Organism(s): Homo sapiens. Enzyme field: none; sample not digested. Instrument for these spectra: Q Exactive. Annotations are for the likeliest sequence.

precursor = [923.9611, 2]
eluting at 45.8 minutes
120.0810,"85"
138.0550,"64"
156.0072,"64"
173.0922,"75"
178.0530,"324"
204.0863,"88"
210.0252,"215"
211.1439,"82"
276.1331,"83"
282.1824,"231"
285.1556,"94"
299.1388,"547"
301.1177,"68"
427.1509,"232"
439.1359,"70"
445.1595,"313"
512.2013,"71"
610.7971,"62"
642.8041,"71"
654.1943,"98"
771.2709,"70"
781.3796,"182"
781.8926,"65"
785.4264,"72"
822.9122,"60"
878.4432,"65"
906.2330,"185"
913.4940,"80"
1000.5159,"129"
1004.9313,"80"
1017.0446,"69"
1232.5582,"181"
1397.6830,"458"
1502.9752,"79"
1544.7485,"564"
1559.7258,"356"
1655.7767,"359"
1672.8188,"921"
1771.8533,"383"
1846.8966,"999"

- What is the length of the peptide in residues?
  It has 18 residues.

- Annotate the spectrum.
  b(16) 1672.8188, b(15) 1544.7485, b(14) 1397.6830, b(17) 1771.8533, b(16)-NH3 1655.7767, b(3) 282.1824, b(10) 1000.5159, y(3)-H2O 285.1556, imm. F 120.0810, FQ internal 276.1331, b(2) 211.1439, b(9) 913.4940, b(7) 785.4264

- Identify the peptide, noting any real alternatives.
  LPAIM(+15.99)RSGASGPENFQVG
Match probability: 99%
Other candidates: none found

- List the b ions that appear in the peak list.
  b2, b3, b7, b9, b10, b14, b15, b16 and b17.

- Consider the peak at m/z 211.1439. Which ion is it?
  m/z: 211.1439 | Ion: b(2) | Description: the first 2 residues (LP), charge 1+